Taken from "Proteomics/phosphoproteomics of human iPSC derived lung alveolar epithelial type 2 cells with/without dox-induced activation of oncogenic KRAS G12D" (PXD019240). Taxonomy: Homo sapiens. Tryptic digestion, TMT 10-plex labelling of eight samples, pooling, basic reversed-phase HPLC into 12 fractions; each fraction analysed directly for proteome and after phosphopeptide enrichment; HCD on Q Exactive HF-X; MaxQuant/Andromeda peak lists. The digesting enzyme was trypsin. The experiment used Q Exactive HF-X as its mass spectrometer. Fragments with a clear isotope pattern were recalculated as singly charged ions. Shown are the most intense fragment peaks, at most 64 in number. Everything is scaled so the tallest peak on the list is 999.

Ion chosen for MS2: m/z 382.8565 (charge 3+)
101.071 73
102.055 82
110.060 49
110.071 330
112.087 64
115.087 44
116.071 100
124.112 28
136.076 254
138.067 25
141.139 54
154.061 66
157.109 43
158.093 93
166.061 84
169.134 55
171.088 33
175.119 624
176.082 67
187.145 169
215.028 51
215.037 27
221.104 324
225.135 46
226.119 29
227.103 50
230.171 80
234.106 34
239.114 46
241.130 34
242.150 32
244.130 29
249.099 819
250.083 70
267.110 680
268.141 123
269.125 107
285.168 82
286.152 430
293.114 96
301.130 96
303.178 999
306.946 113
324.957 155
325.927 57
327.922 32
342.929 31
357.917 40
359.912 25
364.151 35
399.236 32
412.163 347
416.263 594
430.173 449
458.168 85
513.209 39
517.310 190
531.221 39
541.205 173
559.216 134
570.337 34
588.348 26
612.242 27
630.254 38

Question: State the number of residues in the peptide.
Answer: 9 residues long.

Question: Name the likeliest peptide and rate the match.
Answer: {"EHYEATIQR": "high, 99%"}

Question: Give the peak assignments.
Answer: 101.071 imm Q, 102.055 a1, 110.071 imm H, 112.087 imm R-NH3, 136.076 imm Y, 157.109 y1-H2O, 158.093 y1-NH3, 175.119 y1, 239.114 a2, 242.150 int(IQ), 249.099 b2-H2O, 267.110 b2, 285.168 y2-H2O, 286.152 y2-NH3, 293.114 int(YE), 301.130 int(HY), 303.178 y2, 364.151 int(YEA), 399.236 y3-NH3, 412.163 b3-H2O, 416.263 y3, 430.173 b3, 517.310 y4, 531.221 a4, 541.205 b4-H2O, 559.216 b4, 570.337 y5-H2O, 588.348 y5, 612.242 b5-H2O, 630.254 b5

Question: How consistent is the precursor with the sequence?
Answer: Theory gives m/z 382.8561; the error is then +1.0 ppm.